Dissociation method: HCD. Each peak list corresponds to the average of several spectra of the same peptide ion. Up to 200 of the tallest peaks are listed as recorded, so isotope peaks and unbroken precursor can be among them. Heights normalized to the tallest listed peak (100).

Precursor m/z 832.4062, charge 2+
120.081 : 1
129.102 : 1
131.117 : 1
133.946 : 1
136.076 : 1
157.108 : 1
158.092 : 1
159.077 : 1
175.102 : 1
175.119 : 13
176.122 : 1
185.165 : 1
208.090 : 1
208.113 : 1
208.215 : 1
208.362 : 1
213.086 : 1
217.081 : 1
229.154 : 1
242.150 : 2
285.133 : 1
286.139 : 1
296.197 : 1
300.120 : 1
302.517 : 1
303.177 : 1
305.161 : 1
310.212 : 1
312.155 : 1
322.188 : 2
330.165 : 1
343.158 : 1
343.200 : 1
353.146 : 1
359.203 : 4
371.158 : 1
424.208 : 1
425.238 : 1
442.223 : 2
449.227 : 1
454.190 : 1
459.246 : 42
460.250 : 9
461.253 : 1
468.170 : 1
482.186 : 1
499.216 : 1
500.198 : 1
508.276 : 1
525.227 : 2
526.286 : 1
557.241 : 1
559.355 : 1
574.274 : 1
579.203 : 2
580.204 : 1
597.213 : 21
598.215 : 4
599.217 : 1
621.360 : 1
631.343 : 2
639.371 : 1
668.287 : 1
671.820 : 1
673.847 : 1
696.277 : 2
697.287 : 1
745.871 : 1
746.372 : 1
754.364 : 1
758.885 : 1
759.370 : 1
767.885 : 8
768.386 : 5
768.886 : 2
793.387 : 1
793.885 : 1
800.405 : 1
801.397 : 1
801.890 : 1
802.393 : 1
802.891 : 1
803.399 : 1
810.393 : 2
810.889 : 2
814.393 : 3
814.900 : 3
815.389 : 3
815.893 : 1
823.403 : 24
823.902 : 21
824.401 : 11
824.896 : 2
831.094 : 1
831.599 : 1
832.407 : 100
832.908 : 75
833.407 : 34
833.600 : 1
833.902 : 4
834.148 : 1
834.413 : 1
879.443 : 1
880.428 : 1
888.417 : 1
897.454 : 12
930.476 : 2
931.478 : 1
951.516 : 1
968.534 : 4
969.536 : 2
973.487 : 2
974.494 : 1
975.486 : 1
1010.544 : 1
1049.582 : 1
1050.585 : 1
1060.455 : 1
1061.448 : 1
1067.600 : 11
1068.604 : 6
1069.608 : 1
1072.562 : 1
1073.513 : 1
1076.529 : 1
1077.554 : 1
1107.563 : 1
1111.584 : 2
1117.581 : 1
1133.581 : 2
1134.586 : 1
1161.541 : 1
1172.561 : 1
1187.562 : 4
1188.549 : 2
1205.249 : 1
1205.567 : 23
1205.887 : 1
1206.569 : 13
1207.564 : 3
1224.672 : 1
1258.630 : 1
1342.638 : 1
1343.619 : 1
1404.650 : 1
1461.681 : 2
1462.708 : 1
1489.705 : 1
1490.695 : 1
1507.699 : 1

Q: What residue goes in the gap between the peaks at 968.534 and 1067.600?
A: Peak-to-peak difference 99.066; matches valine (V), residue mass 99.068.

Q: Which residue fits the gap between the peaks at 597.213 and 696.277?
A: Observed difference: 99.064. Matching residue: valine (V). Residue mass: 99.068.

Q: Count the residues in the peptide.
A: Length: 15 residues.

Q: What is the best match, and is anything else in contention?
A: ETSAADVPLAIDHFR plus a sodium ion in place of a proton (+21.982 Da), site not determined (confident, 99%)

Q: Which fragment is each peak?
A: 120.081: immonium F | 157.108: y1-H2O | 158.092: y1-NH3 | 159.077: int. SA | 175.119: y1 | 176.122: y1 iso1 | 285.133: int. HF | 286.139: int. ADV | 305.161: y2-NH3 | 310.212: int. VPL | 312.155: int. DVP | 322.188: y2 | 425.238: int. DVPL | 442.223: y3-NH3 | 454.190: a5 | 459.246: y3 | 460.250: y3 iso1 | 461.253: y3 iso2 | 482.186: b5 | 574.274: y4 | 579.203: b6-H2O | 580.204: b6-H2O iso1 | 597.213: b6 | 598.215: b6 iso1 | 599.217: b6 iso2 | 668.287: a7 | 671.820: b13^2 | 696.277: b7 | 697.287: b7 iso1 | 823.403: precursor-H2O^2 | 823.902: precursor-H2O^2 iso1 | 824.401: precursor-H2O^2 iso2 | 824.896: precursor-H2O^2 iso3 | 832.407: precursor^2 | 832.908: precursor^2 iso1 | 833.407: precursor^2 iso2 | 833.902: precursor^2 iso3 | 968.534: y8 | 969.536: y8 iso1 | 1049.582: y9-H2O | 1050.585: y9-H2O iso1 | 1067.600: y9 | 1068.604: y9 iso1 | 1069.608: y9 iso2 | 1187.562: b12-H2O | 1188.549: b12-H2O iso1 | 1205.567: b12 | 1206.569: b12 iso1 | 1207.564: b12 iso2 | 1342.638: b13 | 1461.681: a14 | 1462.708: a14 iso1 | 1489.705: b14 | 1490.695: b14 iso1